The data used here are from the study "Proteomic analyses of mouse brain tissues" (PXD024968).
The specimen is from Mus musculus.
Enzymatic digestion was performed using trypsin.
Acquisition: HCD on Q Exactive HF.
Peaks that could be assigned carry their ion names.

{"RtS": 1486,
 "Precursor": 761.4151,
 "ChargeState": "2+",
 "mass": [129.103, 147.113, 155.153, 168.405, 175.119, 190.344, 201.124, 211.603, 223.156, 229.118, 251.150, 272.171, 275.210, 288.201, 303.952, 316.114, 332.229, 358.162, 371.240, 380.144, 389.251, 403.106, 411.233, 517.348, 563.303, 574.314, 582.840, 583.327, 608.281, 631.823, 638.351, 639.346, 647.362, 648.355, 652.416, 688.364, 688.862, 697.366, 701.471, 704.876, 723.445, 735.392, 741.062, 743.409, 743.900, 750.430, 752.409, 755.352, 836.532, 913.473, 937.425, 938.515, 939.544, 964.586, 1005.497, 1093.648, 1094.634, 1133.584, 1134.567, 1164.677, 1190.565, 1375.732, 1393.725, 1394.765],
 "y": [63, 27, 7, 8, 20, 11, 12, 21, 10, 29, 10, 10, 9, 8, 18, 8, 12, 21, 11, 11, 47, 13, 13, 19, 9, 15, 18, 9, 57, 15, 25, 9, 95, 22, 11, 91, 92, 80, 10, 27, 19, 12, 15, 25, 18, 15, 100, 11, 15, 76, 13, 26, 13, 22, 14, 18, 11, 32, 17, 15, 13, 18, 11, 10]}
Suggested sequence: no peptide assigned
Precursor neutral mass: 1520.816 Da